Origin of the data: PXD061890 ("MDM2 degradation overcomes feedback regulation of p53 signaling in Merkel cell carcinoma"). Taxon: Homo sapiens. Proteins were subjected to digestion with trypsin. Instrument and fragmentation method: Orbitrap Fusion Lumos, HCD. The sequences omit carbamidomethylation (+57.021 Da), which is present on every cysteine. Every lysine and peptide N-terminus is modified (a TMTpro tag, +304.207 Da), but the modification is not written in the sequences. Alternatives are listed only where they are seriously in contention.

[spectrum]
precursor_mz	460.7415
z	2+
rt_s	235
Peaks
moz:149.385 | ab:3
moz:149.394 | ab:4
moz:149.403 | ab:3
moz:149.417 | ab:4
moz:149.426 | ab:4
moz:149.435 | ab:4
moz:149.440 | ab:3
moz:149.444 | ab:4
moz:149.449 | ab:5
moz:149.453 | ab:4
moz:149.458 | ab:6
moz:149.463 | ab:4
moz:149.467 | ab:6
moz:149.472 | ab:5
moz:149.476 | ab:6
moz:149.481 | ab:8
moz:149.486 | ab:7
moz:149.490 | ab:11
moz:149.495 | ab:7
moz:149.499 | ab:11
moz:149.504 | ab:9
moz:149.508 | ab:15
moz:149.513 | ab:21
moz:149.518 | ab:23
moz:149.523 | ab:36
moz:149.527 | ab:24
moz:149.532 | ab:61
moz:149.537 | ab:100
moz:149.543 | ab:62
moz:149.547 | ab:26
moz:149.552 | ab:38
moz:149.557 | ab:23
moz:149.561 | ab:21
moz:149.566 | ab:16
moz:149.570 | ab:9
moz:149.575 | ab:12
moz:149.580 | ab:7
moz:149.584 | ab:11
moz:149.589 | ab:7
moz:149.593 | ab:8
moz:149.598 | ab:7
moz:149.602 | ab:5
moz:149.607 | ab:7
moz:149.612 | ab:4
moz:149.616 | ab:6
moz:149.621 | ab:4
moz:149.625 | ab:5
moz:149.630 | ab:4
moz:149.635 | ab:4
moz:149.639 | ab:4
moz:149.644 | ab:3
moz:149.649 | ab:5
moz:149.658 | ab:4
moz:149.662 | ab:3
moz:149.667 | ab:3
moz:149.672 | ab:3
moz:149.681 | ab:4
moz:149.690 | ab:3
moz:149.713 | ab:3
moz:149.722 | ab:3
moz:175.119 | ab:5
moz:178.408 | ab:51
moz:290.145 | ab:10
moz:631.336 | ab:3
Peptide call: none found
Neutral mass: 919.468 Da